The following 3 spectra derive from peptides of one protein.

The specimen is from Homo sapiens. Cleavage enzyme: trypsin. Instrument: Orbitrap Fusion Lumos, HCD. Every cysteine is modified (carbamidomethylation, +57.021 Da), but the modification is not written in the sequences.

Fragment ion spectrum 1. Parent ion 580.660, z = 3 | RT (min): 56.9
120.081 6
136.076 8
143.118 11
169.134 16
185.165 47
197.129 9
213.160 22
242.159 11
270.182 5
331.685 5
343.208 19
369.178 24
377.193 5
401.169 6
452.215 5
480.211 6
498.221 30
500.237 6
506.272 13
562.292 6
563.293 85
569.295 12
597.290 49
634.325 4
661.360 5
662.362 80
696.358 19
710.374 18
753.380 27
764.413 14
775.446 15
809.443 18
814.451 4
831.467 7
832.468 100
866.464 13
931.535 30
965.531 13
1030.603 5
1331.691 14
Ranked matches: {"VLPVGDEVVGIVGYTSK(+8.01)": "almost certain, 99%"}
What each peak is:
242.159 → y2 +SK(+8.01)
343.208 → y3 +T
506.272 → y4 +Y
563.293 → y5 +G
662.362 → y6 +V
331.685 → y6²⁺
775.446 → y7 +I
832.468 → y8 +G
931.535 → y9 +V
1030.603 → y10 +V
1331.691 → y13 +GDE
764.413 → y15²⁺ +PV
213.160 → b2 +VL
710.374 → b7
809.443 → b8 +V
965.531 → b10 +VG
814.451 → y8-H2O
185.165 → a2
169.134 → internal PV-CO
197.129 → internal PV
270.182 → internal VGI
369.178 → internal PVGD
401.169 → internal VGDE
498.221 → internal PVGDE
597.290 → internal PVGDEV
136.076 → immonium Y

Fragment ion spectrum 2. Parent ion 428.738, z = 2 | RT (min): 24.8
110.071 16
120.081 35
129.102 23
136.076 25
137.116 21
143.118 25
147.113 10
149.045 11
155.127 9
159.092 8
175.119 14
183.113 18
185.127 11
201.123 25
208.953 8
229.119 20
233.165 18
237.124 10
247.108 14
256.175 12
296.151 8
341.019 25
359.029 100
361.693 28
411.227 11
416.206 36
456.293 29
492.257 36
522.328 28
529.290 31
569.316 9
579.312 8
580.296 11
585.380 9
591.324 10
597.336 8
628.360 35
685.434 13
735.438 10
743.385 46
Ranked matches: {"LDVLCTK(+8.01)": "almost certain, 99%"}
What each peak is:
155.127 → y1 +K(+8.01)
256.175 → y2 +T
416.206 → y3 +C
529.290 → y4 +L
628.360 → y5 +V
743.385 → y6 +D
229.119 → b2 +LD
137.116 → y1-H2O
201.123 → a2

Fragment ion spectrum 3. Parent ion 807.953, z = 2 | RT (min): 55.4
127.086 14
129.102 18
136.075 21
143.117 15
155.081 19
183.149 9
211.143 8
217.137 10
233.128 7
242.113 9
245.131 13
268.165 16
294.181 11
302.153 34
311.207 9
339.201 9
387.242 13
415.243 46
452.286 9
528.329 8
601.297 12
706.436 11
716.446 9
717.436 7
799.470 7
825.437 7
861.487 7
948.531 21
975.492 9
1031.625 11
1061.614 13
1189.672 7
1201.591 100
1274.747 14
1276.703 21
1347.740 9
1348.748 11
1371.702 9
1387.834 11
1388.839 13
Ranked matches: {"GPLASQISGLYLPYK(+8.01)": "almost certain, 99%"}
What each peak is:
415.243 → y3 +PYK(+8.01)
528.329 → y4 +L
861.487 → y7 +GLY
948.531 → y8 +S
1061.614 → y9 +I
1189.672 → y10 +Q
1276.703 → y11 +S
1347.740 → y12 +A
155.081 → b2 +GP
268.165 → b3 +L
339.201 → b4 +A
127.086 → a2
311.207 → a4
136.075 → immonium Y
1348.748 → y12+i

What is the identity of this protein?
5'-nucleotidase (NT5E, P21589).

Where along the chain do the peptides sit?
GPLASQISGLYLPYK (148-162), VLPVGDEVVGIVGYTSK (163-179), LDVLCTK (472-478).

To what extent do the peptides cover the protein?
Covered residues: 39/574 (7%).